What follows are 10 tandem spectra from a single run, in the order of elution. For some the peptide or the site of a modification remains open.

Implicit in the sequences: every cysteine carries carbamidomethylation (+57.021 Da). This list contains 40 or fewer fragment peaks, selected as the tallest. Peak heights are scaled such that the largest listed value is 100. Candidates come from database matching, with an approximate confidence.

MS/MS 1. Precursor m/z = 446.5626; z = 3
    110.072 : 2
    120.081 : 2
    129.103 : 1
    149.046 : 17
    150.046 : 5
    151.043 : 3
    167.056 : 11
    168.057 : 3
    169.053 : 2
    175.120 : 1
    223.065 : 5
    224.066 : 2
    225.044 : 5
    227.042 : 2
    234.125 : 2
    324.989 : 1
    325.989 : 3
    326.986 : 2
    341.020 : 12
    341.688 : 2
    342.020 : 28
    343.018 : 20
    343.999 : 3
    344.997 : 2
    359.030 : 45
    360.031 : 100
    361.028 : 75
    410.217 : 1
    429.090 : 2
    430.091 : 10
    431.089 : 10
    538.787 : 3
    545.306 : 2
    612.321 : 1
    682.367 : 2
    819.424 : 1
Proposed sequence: NFKEHHQLQ(deam)R (50%); NFKEHHQ(deam)LQR (40%)
Peaks accounted for under the best match:
    110.072 : 2 imm H
    120.081 : 2 imm F
    129.103 : 1 unknown
    149.046 : 17 unknown
    150.046 : 5 unknown
    151.043 : 3 unknown
    167.056 : 11 unknown
    168.057 : 3 unknown
    169.053 : 2 unknown
    175.120 : 1 y1
    223.065 : 5 unknown
    224.066 : 2 unknown
    225.044 : 5 unknown
    227.042 : 2 unknown
    234.125 : 2 a2
    324.989 : 1 unknown
    325.989 : 3 unknown
    326.986 : 2 unknown
    341.020 : 12 unknown
    341.688 : 2 y5++
    342.020 : 28 unknown
    343.018 : 20 unknown
    343.999 : 3 unknown
    344.997 : 2 unknown
    359.030 : 45 unknown
    360.031 : 100 unknown
    361.028 : 75 unknown
    410.217 : 1 y6++
    429.090 : 2 unknown
    430.091 : 10 unknown
    431.089 : 10 unknown
    538.787 : 3 y8++
    545.306 : 2 y4
    612.321 : 1 y9++
    682.367 : 2 y5
    819.424 : 1 y6

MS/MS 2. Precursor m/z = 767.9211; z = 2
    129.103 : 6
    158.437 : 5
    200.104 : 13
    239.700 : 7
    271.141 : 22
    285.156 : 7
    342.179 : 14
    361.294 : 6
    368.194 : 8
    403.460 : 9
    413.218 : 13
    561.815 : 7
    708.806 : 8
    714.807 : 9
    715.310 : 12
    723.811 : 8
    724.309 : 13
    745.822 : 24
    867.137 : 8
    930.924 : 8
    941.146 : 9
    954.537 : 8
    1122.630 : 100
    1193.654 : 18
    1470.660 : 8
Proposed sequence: AQAAAPASVPAQ(deam)APKR (80%)
Peaks accounted for:
    129.103 : 6 unknown
    158.437 : 5 unknown
    200.104 : 13 b2
    239.700 : 7 unknown
    271.141 : 22 b3
    285.156 : 7 unknown
    342.179 : 14 b4
    361.294 : 6 unknown
    368.194 : 8 unknown
    403.460 : 9 unknown
    413.218 : 13 b5
    561.815 : 7 y11++
    708.806 : 8 unknown
    714.807 : 9 unknown
    715.310 : 12 unknown
    723.811 : 8 unknown
    724.309 : 13 unknown
    745.822 : 24 unknown
    867.137 : 8 unknown
    930.924 : 8 unknown
    941.146 : 9 unknown
    954.537 : 8 y9
    1122.630 : 100 y11
    1193.654 : 18 y12
    1470.660 : 8 unknown

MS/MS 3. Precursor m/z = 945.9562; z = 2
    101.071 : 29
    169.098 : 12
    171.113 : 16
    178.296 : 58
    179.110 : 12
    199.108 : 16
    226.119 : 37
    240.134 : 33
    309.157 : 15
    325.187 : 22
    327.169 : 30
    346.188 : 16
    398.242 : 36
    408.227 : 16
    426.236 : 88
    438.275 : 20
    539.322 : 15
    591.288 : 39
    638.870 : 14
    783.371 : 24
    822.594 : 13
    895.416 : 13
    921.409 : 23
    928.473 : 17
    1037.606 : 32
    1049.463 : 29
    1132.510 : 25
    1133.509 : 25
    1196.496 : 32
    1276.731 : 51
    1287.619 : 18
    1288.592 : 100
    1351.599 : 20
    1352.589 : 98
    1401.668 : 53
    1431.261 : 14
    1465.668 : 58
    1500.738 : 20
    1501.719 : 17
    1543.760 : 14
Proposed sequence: TPQVIGVM(ox)QSQN(deam)SSAGNR (85%); TPQVIGVM(ox)QSQ(deam)NSSAGNR (15%)
Peaks accounted for under the best match:
    101.071 : 29 imm Q
    169.098 : 12 unknown
    171.113 : 16 a2
    178.296 : 58 unknown
    179.110 : 12 unknown
    199.108 : 16 b2
    226.119 : 37 internal PQ
    240.134 : 33 unknown
    309.157 : 15 b3-H2O
    325.187 : 22 internal PQV
    327.169 : 30 b3
    346.188 : 16 y3
    398.242 : 36 a4
    408.227 : 16 b4-H2O
    426.236 : 88 b4
    438.275 : 20 internal PQVI
    539.322 : 15 b5
    591.288 : 39 y6
    638.870 : 14 unknown
    783.371 : 24 unknown
    822.594 : 13 unknown
    895.416 : 13 y17++
    921.409 : 23 y9
    928.473 : 17 unknown
    1037.606 : 32 unknown
    1049.463 : 29 y10
    1132.510 : 25 unknown
    1133.509 : 25 unknown
    1196.496 : 32 y11
    1276.731 : 51 unknown
    1287.619 : 18 unknown
    1288.592 : 100 y13-CH4SO
    1351.599 : 20 unknown
    1352.589 : 98 y13
    1401.668 : 53 y14-CH4SO
    1431.261 : 14 unknown
    1465.668 : 58 y14
    1500.738 : 20 y15-CH4SO
    1501.719 : 17 unknown
    1543.760 : 14 unknown

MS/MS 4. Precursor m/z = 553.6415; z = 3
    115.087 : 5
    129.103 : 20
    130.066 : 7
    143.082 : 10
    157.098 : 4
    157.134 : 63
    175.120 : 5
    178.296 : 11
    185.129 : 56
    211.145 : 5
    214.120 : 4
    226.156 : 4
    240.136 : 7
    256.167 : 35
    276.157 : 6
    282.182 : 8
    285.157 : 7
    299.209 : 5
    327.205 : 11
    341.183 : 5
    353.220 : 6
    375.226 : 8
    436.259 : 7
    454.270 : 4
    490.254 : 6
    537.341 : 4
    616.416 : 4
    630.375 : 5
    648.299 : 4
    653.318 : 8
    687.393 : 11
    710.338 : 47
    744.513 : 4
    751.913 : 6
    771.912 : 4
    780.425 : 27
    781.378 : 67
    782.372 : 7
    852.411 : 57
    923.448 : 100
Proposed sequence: VGENADSQ(deam)IKLSIKR (80%)
Peaks accounted for:
    115.087 : 5 unknown
    129.103 : 20 a2
    130.066 : 7 unknown
    143.082 : 10 unknown
    157.098 : 4 b2
    157.134 : 63 unknown
    175.120 : 5 y1
    178.296 : 11 unknown
    185.129 : 56 unknown
    211.145 : 5 unknown
    214.120 : 4 unknown
    226.156 : 4 unknown
    240.136 : 7 unknown
    256.167 : 35 unknown
    276.157 : 6 unknown
    282.182 : 8 unknown
    285.157 : 7 unknown
    299.209 : 5 unknown
    327.205 : 11 unknown
    341.183 : 5 unknown
    353.220 : 6 unknown
    375.226 : 8 unknown
    436.259 : 7 unknown
    454.270 : 4 unknown
    490.254 : 6 unknown
    537.341 : 4 y9++
    616.416 : 4 y5
    630.375 : 5 y11++
    648.299 : 4 unknown
    653.318 : 8 unknown
    687.393 : 11 y12++
    710.338 : 47 unknown
    744.513 : 4 y6
    751.913 : 6 y13++
    771.912 : 4 y14-NH3++
    780.425 : 27 y14++
    781.378 : 67 unknown
    782.372 : 7 unknown
    852.411 : 57 unknown
    923.448 : 100 unknown

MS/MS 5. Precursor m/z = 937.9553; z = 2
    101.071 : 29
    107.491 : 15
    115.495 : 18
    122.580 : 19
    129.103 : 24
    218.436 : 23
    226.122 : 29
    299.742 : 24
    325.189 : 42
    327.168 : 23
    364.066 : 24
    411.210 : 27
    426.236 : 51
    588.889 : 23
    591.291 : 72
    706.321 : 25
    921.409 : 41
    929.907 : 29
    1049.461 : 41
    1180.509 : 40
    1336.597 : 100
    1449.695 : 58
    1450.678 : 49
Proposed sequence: TPQVIGVMQSQN(deam)SSAGNR (85%)
Peaks accounted for:
    101.071 : 29 imm Q
    107.491 : 15 unknown
    115.495 : 18 unknown
    122.580 : 19 unknown
    129.103 : 24 unknown
    218.436 : 23 unknown
    226.122 : 29 internal PQ
    299.742 : 24 unknown
    325.189 : 42 internal PQV
    327.168 : 23 b3
    364.066 : 24 unknown
    411.210 : 27 unknown
    426.236 : 51 b4
    588.889 : 23 unknown
    591.291 : 72 y6
    706.321 : 25 y7
    921.409 : 41 y9
    929.907 : 29 unknown
    1049.461 : 41 y10
    1180.509 : 40 y11
    1336.597 : 100 y13
    1449.695 : 58 y14
    1450.678 : 49 unknown

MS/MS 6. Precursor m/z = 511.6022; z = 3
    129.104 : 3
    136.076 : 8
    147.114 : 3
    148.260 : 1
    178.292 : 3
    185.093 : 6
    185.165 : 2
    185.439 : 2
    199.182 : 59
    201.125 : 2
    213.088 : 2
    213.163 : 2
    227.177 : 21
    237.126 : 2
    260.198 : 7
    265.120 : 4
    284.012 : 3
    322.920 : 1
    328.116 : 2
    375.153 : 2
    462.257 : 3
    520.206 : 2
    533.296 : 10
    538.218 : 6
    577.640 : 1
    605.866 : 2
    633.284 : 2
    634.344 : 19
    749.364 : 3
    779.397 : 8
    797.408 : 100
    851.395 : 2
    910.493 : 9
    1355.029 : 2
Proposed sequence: unassigned

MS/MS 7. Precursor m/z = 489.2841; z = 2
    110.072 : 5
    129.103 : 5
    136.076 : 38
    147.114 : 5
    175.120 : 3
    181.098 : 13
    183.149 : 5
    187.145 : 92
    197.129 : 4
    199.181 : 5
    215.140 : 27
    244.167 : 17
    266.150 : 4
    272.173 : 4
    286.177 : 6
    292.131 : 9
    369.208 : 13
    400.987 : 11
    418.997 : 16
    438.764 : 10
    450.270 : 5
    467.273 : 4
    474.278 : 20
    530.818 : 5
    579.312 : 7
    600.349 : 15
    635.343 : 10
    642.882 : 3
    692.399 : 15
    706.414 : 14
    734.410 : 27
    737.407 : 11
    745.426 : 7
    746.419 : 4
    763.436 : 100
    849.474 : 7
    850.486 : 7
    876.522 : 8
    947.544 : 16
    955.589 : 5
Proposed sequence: TLALELAPK, carrying a sodium ion in place of a proton (+21.982 Da) at an undetermined site (90%)
Peaks accounted for:
    110.072 : 5 unknown
    129.103 : 5 y1-H2O
    136.076 : 38 unknown
    147.114 : 5 y1
    175.120 : 3 unknown
    181.098 : 13 unknown
    183.149 : 5 unknown
    187.145 : 92 a2
    197.129 : 4 b2-H2O
    199.181 : 5 unknown
    215.140 : 27 b2
    244.167 : 17 y2
    266.150 : 4 unknown
    272.173 : 4 unknown
    286.177 : 6 b3
    292.131 : 9 unknown
    369.208 : 13 unknown
    400.987 : 11 unknown
    418.997 : 16 unknown
    438.764 : 10 y8++
    450.270 : 5 unknown
    467.273 : 4 unknown
    474.278 : 20 unknown
    530.818 : 5 unknown
    579.312 : 7 y5
    600.349 : 15 unknown
    635.343 : 10 unknown
    642.882 : 3 unknown
    692.399 : 15 y6
    706.414 : 14 a7
    734.410 : 27 b7
    737.407 : 11 unknown
    745.426 : 7 y7-H2O
    746.419 : 4 unknown
    763.436 : 100 y7
    849.474 : 7 unknown
    850.486 : 7 unknown
    876.522 : 8 y8
    947.544 : 16 unknown
    955.589 : 5 unknown

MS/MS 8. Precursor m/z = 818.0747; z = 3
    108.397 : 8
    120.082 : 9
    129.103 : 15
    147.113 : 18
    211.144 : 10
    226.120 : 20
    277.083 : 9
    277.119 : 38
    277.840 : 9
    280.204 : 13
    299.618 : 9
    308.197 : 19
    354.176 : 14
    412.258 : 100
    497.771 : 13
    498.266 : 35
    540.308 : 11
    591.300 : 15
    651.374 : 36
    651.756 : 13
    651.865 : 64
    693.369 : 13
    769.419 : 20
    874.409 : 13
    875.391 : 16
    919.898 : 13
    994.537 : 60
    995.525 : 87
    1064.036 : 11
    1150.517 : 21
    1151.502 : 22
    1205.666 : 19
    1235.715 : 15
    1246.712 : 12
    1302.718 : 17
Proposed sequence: FELPM(ox)GTTEQPPLPQ(deam)QTQPPAK (75%); FELPM(ox)GTTEQPPLPQQ(deam)TQPPAK (10%)
Peaks accounted for under the best match:
    108.397 : 8 unknown
    120.082 : 9 imm F
    129.103 : 15 y1-H2O
    147.113 : 18 y1
    211.144 : 10 internal LP
    226.120 : 20 internal QP
    277.083 : 9 unknown
    277.119 : 38 b2
    277.840 : 9 unknown
    280.204 : 13 unknown
    299.618 : 9 unknown
    308.197 : 19 internal PPL
    354.176 : 14 unknown
    412.258 : 100 y4
    497.771 : 13 unknown
    498.266 : 35 y9++
    540.308 : 11 y5
    591.300 : 15 unknown
    651.374 : 36 unknown
    651.756 : 13 unknown
    651.865 : 64 y12++
    693.369 : 13 unknown
    769.419 : 20 y7
    874.409 : 13 unknown
    875.391 : 16 b8-H2O
    919.898 : 13 unknown
    994.537 : 60 unknown
    995.525 : 87 y9
    1064.036 : 11 unknown
    1150.517 : 21 b10
    1151.502 : 22 unknown
    1205.666 : 19 y11
    1235.715 : 15 unknown
    1246.712 : 12 unknown
    1302.718 : 17 y12

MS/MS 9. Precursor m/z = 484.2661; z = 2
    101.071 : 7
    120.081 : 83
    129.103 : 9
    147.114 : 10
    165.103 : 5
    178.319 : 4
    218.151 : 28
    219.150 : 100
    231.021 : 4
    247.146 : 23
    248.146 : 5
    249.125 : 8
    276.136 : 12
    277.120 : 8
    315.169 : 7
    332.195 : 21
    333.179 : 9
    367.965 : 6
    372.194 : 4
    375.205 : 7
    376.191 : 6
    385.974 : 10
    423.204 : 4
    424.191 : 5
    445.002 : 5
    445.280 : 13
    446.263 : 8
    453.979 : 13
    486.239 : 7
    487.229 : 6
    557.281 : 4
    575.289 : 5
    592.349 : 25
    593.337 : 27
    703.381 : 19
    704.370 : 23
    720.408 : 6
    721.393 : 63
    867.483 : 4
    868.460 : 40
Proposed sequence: VFQ(deam)FLNAK (65%); VFQFLN(deam)AK (25%)
Peaks accounted for under the best match:
    101.071 : 7 unknown
    120.081 : 83 imm F
    129.103 : 9 y1-H2O
    147.114 : 10 y1
    165.103 : 5 unknown
    178.319 : 4 unknown
    218.151 : 28 y2
    219.150 : 100 a2
    231.021 : 4 unknown
    247.146 : 23 b2
    248.146 : 5 unknown
    249.125 : 8 internal FQ(deam)-CO
    276.136 : 12 unknown
    277.120 : 8 internal FQ(deam)
    315.169 : 7 y3-NH3
    332.195 : 21 y3
    333.179 : 9 unknown
    367.965 : 6 unknown
    372.194 : 4 unknown
    375.205 : 7 internal FLN
    376.191 : 6 b3
    385.974 : 10 unknown
    423.204 : 4 unknown
    424.191 : 5 internal FQ(deam)F
    445.002 : 5 unknown
    445.280 : 13 y4
    446.263 : 8 unknown
    453.979 : 13 unknown
    486.239 : 7 unknown
    487.229 : 6 unknown
    557.281 : 4 unknown
    575.289 : 5 unknown
    592.349 : 25 y5
    593.337 : 27 unknown
    703.381 : 19 unknown
    704.370 : 23 y6-NH3
    720.408 : 6 unknown
    721.393 : 63 y6
    867.483 : 4 unknown
    868.460 : 40 y7

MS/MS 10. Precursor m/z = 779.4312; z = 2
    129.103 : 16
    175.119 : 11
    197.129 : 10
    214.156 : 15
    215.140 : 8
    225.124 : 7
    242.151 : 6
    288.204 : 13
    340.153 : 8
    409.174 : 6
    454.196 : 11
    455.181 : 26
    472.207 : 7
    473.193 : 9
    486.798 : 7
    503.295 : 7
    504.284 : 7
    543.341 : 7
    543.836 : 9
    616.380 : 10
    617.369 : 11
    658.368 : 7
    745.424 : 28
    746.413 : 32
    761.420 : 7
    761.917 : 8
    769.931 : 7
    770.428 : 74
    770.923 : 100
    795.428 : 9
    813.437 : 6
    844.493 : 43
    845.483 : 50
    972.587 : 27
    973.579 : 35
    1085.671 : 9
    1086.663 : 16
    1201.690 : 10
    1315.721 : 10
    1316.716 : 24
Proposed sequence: QLDDLKVELSQLR with an M+1 precursor (70%); Q(deam)LDDLKVELSQLR (10%)
Peaks accounted for under the best match:
    129.103 : 16 unknown
    175.119 : 11 y1
    197.129 : 10 unknown
    214.156 : 15 a2
    215.140 : 8 unknown
    225.124 : 7 b2-NH3
    242.151 : 6 b2
    288.204 : 13 y2
    340.153 : 8 b3-NH3
    409.174 : 6 unknown
    454.196 : 11 b4-H2O
    455.181 : 26 b4-NH3
    472.207 : 7 b4
    473.193 : 9 unknown
    486.798 : 7 y8++
    503.295 : 7 y4
    504.284 : 7 unknown
    543.341 : 7 y9++
    543.836 : 9 unknown
    616.380 : 10 y5
    617.369 : 11 unknown
    658.368 : 7 y11++
    745.424 : 28 y6
    746.413 : 32 unknown
    761.420 : 7 unknown
    761.917 : 8 unknown
    769.931 : 7 p-H2O++
    770.428 : 74 p-NH3++
    770.923 : 100 p-NH3++ 13C
    795.428 : 9 b7-NH3
    813.437 : 6 unknown
    844.493 : 43 y7
    845.483 : 50 unknown
    972.587 : 27 y8
    973.579 : 35 unknown
    1085.671 : 9 y9
    1086.663 : 16 unknown
    1201.690 : 10 unknown
    1315.721 : 10 y11
    1316.716 : 24 y11 13C

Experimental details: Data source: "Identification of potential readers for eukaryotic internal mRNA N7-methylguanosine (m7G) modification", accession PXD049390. This sample is of Homo sapiens origin. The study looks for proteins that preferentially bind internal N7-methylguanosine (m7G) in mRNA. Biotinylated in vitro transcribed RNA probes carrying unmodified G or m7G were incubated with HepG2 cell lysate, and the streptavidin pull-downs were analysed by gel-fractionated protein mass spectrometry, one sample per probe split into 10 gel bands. Experimental condition: strain: HepG2; material: cell lysate; extract: biotinylated RNA probe streptavidin pull-down; fraction: gel band 07. Peptides were produced with trypsin as the protease. These spectra were measured on Orbitrap Fusion Lumos.